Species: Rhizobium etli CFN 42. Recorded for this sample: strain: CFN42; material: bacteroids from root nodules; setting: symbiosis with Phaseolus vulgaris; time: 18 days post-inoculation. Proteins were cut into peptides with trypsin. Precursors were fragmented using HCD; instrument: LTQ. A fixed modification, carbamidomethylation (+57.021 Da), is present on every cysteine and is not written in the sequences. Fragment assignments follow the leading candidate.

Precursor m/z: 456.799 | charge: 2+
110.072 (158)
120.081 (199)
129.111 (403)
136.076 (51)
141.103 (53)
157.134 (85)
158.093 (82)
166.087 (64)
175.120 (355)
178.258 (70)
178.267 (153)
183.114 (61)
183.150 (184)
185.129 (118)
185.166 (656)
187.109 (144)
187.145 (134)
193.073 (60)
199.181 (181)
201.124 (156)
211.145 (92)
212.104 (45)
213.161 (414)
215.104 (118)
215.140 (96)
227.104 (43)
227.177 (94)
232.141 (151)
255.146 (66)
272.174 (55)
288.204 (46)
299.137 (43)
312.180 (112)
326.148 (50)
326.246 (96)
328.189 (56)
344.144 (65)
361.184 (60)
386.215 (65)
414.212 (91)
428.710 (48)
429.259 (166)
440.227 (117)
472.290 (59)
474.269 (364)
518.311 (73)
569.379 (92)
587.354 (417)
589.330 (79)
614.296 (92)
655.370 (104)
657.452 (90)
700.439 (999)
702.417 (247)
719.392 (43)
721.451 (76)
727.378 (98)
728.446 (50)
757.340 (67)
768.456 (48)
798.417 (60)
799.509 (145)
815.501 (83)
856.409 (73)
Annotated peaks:
158.093,y(1)-NH3
175.120,y(1)
185.166,a(2)
199.181,internal-II-CO
213.161,b(2)
227.177,internal-II
232.141,y(2)
326.246,b(3)
361.184,y(3)
474.269,y(4)
587.354,y(5)
700.439,y(6)
799.509,y(7)
Top hit: IVIILEGR, 99%
Modifications: none
Formula: C42H77N11O11
Theoretical neutral mass: 911.5804 Da
Intensity explained: 45%
Bonds covered: 7 of 7
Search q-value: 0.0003
Protein match: Hypothetical conserved protein (RHE_CH03637, Q2K444)
Position in protein: 112-119
Observed mass: 911.583 Da
Order not fixed by the main ion series: none